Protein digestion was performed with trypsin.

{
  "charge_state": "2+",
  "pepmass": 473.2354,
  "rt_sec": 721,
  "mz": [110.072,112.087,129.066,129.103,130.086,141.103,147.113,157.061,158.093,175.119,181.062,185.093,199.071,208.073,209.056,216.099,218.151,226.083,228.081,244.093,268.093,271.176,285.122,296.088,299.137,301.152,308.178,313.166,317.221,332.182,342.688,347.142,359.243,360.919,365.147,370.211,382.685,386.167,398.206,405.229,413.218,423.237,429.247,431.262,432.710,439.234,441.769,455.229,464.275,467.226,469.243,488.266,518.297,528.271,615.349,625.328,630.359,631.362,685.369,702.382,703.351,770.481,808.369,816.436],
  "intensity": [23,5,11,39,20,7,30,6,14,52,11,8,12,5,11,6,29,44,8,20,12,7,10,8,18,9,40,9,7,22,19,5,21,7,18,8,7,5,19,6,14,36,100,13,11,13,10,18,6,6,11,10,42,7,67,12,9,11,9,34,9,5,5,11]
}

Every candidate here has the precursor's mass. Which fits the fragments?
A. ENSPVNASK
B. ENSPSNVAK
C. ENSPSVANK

B. Match counts for b and y ions: 7 for A, 10 for B and 8 for C.

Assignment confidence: 99%
Fragment assignments: y1-H2O at 129.103, y1-NH3 at 130.086, y1 at 147.113, a2 at 216.099, y2 at 218.151, b2-H2O at 226.083, b2 at 244.093, internal NSP at 299.137, internal SNV at 301.152, y6 2+ at 308.178, y3 at 317.221, y7-H2O 2+ at 342.688, internal NSPS at 386.167, internal PSNV at 398.206, y4 at 431.262, internal PSNVA at 469.243, y5 at 518.297, y6 at 615.349, y7 at 702.382, y8 at 816.436